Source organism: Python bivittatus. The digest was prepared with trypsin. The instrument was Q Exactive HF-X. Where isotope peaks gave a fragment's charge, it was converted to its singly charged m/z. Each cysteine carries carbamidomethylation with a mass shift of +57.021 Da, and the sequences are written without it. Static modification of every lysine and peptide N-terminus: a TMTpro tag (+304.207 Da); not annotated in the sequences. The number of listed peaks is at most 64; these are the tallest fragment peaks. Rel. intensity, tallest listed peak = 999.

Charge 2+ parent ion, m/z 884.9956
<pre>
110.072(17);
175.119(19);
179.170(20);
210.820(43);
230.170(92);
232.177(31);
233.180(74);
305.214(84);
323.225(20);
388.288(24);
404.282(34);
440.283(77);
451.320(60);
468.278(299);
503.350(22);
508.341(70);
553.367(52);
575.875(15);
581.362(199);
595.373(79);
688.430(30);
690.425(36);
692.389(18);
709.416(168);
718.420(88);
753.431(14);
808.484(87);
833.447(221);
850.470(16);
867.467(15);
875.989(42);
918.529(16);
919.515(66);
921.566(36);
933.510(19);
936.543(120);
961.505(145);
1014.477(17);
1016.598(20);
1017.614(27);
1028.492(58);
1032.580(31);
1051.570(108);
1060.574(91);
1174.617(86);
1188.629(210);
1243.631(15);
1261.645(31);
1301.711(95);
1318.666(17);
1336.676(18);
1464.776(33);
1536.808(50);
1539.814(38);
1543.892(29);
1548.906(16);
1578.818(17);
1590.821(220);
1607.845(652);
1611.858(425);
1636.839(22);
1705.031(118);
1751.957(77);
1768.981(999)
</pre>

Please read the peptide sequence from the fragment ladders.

Neutral precursor mass: 1767.977 Da, from m/z 884.9956 at charge 2+.

y fragments, read from the C-terminus, starting with one water and one proton (19.018):
y1 451.320: +432.302 = K(+304.21)
y2 508.341: +57.021 = G
y3 595.373: +87.032 = S
y4 709.416: +114.043 = N
y5 808.484: +99.068 = V
y6 936.543: +128.059 = Q
y7 1051.570: +115.027 = D
y8 1188.629: +137.059 = H
y9 1301.711: +113.082 = L/I
Last y -> MH+ (whole peptide): 467.27 = Y with the terminal +304.21

We read the b series from the N-terminus, starting from a proton (1.007):
b1 468.278: +467.271 = Y with the terminal +304.21
b2 581.362: +113.084 = L/I
b3 718.420: +137.058 = H
b4 833.447: +115.027 = D
b5 961.505: +128.058 = Q
b6 1060.574: +99.069 = V
b7 1174.617: +114.043 = N
b8 1261.645: +87.028 = S
b9 1318.666: +57.021 = G
What remains between the final b ion and the whole peptide (MH+, less water)? 432.31 = K(+304.21)

Sequence matched: YIHDQVNSGK (theoretical mass 1767.976 Da). The ladders do not distinguish L from I.

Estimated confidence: firm, 99%
Interpreted peaks: 451.320 y1, 508.341 y2, 595.373 y3, 709.416 y4, 808.484 y5, 936.543 y6, 1051.570 y7, 1188.629 y8, 1301.711 y9, 468.278 b1, 581.362 b2, 718.420 b3, 833.447 b4, 961.505 b5, 1060.574 b6, 1174.617 b7, 1261.645 b8, 1318.666 b9, 692.389 y4-NH3, 918.529 y6-H2O, 919.515 y6-NH3, 1243.631 b8-H2O, 440.283 a1, 553.367 a2, 690.425 a3, 933.510 a5, 1032.580 a6, 875.989 precursor-H2O(2+), 1768.981 precursor, 110.072 H immonium, 305.214 cleaved tag